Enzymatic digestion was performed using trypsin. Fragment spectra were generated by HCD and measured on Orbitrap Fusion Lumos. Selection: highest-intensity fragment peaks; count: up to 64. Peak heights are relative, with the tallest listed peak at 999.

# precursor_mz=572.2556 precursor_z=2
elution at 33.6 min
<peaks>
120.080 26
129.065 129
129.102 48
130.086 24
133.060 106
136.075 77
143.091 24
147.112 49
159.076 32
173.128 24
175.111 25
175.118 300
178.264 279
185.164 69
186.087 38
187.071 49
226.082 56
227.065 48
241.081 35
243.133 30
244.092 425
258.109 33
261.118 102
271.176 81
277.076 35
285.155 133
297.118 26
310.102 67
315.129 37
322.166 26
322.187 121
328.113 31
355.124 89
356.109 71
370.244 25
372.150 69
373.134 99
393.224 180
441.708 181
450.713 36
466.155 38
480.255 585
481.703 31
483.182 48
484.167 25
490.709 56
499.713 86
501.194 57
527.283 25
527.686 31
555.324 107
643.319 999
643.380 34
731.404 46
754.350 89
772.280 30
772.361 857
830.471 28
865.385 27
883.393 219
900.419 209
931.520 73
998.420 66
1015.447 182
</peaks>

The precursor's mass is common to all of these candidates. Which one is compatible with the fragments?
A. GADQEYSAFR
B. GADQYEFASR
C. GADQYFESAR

Answer: A (GADQEYSAFR). Matched b and y ions stand at 14 for A, 9 for B and 8 for C.

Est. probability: 99%
Explained peaks: {"175.118": "y1", "322.187": "y2", "393.224": "y3", "480.255": "y4", "643.319": "y5", "322.166": "y5++", "772.361": "y6", "900.419": "y7", "450.713": "y7++", "1015.447": "y8", "129.065": "b2", "244.092": "b3", "372.150": "b4", "501.194": "b5", "754.350": "y6-H2O", "883.393": "y7-NH3", "441.708": "y7-H2O++", "998.420": "y8-NH3", "499.713": "y8-NH3++", "226.082": "b3-H2O", "355.124": "b4-NH3", "483.182": "b5-H2O", "484.167": "b5-NH3", "159.076": "internal SA", "187.071": "internal AD", "258.109": "internal QE", "315.129": "internal ADQ", "373.134": "internal DQE", "120.080": "immonium F", "136.075": "immonium Y"}